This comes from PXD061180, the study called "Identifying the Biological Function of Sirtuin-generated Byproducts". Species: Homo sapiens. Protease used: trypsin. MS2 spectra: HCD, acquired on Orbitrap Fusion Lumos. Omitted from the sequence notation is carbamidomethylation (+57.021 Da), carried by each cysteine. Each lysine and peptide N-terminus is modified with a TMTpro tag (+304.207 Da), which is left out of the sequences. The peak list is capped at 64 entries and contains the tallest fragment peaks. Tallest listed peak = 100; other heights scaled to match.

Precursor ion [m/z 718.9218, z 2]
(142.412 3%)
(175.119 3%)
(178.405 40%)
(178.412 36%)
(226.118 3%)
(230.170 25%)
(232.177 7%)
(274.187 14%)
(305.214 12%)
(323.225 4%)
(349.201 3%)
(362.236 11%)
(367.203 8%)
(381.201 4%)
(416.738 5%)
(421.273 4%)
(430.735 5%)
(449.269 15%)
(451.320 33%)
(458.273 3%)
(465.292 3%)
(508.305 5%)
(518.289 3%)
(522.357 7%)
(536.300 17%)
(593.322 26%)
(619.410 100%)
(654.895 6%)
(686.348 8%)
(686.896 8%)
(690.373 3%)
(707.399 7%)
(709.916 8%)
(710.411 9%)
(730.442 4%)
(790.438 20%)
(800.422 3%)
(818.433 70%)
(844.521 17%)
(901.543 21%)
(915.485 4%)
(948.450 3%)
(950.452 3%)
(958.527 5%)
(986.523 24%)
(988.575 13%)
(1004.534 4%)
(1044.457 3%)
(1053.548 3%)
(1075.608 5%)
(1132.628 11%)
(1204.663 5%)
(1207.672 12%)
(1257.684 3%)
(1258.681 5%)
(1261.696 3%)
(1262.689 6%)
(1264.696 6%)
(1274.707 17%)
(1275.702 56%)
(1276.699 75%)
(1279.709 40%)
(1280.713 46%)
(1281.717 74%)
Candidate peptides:
1) GSSGPQPAK - 0.99
PTMs: only the fixed ones
Mass error: +0.7 ppm
Cleavages seen: 8 of 8
From protein: MICAL-like protein 1 (MICALL1, Q8N3F8)
Residues: 587-595
Protein's organism: Homo sapiens
Fragment matches: 619.410 y3; 818.433 b6; 451.320 y1; 593.322 b4; 986.523 b8; 901.543 y6; 790.438 a6; 844.521 y5; 536.300 b3; 449.269 b2; 988.575 y7; 305.214 tag ion; 362.236 b1; 710.411 parent-NH3++; 709.916 parent-H2O++; 522.357 y2; 958.527 a8; 1075.608 y8; 508.305 a3; 915.485 b7; 421.273 a2; 730.442 y4-NH3; 800.422 b6-H2O; 690.373 b5; 518.289 b3-H2O